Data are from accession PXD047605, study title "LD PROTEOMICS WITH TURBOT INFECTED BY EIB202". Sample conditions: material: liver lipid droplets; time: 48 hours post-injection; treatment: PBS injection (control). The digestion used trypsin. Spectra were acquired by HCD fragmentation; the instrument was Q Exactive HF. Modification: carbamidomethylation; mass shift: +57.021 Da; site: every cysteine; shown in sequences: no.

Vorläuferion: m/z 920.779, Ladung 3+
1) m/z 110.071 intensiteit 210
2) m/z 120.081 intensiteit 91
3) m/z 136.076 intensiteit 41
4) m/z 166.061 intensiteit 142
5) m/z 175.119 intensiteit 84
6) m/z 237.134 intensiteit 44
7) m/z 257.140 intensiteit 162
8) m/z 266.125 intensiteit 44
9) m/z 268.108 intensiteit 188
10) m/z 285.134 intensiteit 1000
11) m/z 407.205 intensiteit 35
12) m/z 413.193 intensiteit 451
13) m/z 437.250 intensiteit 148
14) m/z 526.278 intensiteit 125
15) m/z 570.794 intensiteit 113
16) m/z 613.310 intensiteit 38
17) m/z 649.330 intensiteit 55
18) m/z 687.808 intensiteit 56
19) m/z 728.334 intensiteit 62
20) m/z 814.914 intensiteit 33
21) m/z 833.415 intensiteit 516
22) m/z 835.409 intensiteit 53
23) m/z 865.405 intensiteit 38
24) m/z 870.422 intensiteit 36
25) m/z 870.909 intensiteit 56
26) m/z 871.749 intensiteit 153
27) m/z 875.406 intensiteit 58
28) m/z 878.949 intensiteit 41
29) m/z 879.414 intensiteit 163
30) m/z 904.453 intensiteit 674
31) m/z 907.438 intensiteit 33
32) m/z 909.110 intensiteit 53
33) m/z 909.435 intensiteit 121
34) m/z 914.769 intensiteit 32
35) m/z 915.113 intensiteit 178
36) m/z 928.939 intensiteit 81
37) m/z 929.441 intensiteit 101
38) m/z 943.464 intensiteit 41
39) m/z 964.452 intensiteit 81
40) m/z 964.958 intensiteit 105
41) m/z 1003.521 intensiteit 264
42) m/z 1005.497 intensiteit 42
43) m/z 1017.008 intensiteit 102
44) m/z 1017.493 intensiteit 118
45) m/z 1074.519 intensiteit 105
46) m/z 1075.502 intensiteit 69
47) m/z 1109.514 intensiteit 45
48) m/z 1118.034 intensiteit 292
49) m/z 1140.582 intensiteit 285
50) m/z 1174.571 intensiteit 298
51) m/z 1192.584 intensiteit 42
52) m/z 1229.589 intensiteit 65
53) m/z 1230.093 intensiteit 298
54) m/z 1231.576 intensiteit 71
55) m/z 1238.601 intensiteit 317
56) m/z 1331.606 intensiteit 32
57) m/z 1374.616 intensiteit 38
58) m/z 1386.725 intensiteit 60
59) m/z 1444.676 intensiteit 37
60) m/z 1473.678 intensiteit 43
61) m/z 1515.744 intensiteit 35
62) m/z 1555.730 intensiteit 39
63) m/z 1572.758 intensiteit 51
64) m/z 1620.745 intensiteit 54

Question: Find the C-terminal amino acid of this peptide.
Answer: Arginine (R).

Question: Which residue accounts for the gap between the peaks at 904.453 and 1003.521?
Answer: Difference 99.068, in line with valine (V) (residue mass 99.068).

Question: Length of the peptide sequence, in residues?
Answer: 23 residues in total.

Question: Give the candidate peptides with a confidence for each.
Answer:
- FHQLSDFEQNQFVHVAPSPDVYR (confident)

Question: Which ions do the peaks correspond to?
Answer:
  110.071 imm(H)
  120.081 imm(F)
  136.076 imm(Y)
  175.119 y(1)
  237.134 int VH
  257.140 a(2)
  266.125 int HQ
  285.134 b(2)
  413.193 b(3)
  437.250 y(3)
  526.278 b(4)
  570.794 y(10)++
  613.310 b(5)
  649.330 y(5)
  687.808 b(11)++
  728.334 b(6)
  814.914 y(14)++
  833.415 y(7)
  870.422 y(15)-NH3++
  871.749 y(22)+++
  875.406 b(7)
  878.949 y(15)++
  904.453 y(8)
  914.769 precursor-H2O+++
  928.939 b(15)++
  929.441 b(15)++ 13C
  943.464 y(16)++
  964.452 b(16)++
  964.958 b(16)++ 13C
  1003.521 y(9)
  1017.008 y(17)++
  1074.519 y(18)++
  1109.514 y(19)-NH3++
  1118.034 y(19)++
  1140.582 y(10)
  1174.571 y(20)++
  1229.589 y(21)-H2O++
  1230.093 y(21)-NH3++
  1238.601 y(21)++
  1374.616 b(11)
  1386.725 y(12)
  1620.745 b(13)